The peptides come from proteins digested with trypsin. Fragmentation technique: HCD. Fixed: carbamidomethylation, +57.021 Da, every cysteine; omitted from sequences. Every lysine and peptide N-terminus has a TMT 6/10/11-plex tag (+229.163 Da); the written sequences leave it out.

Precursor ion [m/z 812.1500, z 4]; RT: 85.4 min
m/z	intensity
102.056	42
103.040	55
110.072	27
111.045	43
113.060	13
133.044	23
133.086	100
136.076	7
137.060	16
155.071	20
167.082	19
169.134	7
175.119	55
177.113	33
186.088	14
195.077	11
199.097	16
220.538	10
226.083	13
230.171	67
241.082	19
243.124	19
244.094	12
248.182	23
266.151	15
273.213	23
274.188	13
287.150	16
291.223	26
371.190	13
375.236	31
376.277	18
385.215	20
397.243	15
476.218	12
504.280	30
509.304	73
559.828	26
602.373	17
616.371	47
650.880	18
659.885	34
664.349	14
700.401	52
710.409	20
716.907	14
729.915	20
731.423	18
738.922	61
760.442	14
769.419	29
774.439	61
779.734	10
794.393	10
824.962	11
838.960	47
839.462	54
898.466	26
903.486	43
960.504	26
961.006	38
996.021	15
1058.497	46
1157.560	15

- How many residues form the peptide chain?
  Number of residues: 25.

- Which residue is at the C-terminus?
  Residue: arginine (R).

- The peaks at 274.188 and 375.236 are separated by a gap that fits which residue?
  The step is 101.048; threonine (T) has residue mass 101.048 and matches it.

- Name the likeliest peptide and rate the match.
  1) SVKEDTLSTGAEENAVCES(+79.97)PVETVR 99%

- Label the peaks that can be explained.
  102.056: imm E | 133.044: imm C(cam) | 175.119: y1 | 186.088: int. NA | 226.083: int. EN-H2O | 230.171: whole tag | 244.094: int. EN | 274.188: y2 | 375.236: y3 | 385.215: y7-H3PO4^2 | 504.280: y4 | 509.304: b5^2 | 559.828: b6^2 | 616.371: b7^2 | 650.880: b8-H2O^2 | 659.885: b8^2 | 700.401: y6 | 710.409: b9^2 | 729.915: b10-H2O^2 | 738.922: b10^2 | 769.419: y7-H3PO4 | 774.439: b11^2 | 838.960: b12^2 | 839.462: b12^2 M+1 | 898.466: y8-H3PO4 | 903.486: b13^2 | 960.504: b14^2 | 961.006: b14^2 M+1 | 996.021: b15^2 | 1058.497: y9-H3PO4 | 1157.560: y10-H3PO4

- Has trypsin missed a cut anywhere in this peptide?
  Yes, 1: after K3.